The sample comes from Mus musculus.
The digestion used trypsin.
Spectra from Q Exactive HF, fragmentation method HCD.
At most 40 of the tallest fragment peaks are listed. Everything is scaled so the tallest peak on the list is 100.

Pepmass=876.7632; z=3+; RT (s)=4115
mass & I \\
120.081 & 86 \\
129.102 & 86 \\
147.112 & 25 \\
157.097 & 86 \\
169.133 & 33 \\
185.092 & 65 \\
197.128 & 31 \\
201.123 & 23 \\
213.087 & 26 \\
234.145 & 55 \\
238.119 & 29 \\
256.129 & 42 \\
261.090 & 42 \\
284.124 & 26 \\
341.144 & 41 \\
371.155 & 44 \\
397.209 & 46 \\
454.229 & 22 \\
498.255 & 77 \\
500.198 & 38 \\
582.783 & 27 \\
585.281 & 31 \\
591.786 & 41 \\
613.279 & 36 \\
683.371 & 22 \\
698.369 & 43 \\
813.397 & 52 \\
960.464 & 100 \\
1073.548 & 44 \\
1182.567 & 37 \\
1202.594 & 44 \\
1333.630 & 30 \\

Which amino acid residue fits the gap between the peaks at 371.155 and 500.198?
The residue mass of glutamate (E) is 129.043, which matches the gap of 129.043.

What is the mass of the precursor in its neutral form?
2627.268 Da, i.e. (m/z − 1.00728) × 3.

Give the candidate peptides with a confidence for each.
SPADEIKTPDQIMELFDSITYSK
Certainty: almost certain, 99%
Other contenders: none close

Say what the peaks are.
y1 at 147.112, y2 at 234.145, y3 at 397.209, y4 at 498.255, y6 at 698.369, y7 at 813.397, y8 at 960.464, y9 at 1073.548, y10 at 1202.594, y11 at 1333.630, b2 at 185.092, b3 at 256.129, b4 at 371.155, b5 at 500.198, b6 at 613.279, b11 at 1182.567, b11++ at 591.786, y1-H2O at 129.102, b3-H2O at 238.119, b11-H2O++ at 582.783, a2 at 157.097, internal SI at 201.123, internal PD at 213.087, internal ME at 261.090, internal PAD at 284.124, internal PDQ at 341.144, internal PDQI at 454.229, imm. F at 120.081

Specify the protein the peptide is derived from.
Aminopeptidase N (Anpep, P97449), residues 456 to 478.

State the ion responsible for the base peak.
The ion y8 gives the peak at m/z 960.464; it corresponds to the last 8 residues (FDSITYSK), charge 1+.

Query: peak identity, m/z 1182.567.
The ion observed at m/z 1182.567 is b11. It represents the first 11 residues (SPADEIKTPDQ), charge 1+.